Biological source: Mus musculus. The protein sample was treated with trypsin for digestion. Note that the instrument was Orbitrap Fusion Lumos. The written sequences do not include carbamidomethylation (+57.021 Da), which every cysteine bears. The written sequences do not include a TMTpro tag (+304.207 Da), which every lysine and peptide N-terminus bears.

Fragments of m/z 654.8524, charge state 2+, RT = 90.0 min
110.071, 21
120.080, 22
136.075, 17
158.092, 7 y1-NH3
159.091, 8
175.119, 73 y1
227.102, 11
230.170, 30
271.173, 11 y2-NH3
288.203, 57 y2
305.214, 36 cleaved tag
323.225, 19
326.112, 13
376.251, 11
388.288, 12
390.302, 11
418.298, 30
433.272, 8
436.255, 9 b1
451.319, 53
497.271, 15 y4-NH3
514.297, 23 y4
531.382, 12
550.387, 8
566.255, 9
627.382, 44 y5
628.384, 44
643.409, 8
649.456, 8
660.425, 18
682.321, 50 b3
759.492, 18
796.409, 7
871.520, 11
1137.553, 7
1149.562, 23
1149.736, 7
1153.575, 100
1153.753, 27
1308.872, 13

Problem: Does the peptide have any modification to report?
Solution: Nope.

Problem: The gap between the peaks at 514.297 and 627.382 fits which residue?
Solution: The spacing comes out at 113.085. That corresponds to leucine or isoleucine (L/I), residue mass 113.084.

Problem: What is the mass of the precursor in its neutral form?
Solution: 1307.690 Da, found by subtracting 1.00728 from the m/z and multiplying the difference by 2.

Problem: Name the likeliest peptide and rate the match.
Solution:
1. MMDIPEIR | firm

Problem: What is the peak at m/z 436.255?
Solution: It is b1 at m/z 436.255: the first residue (M), charge 1+.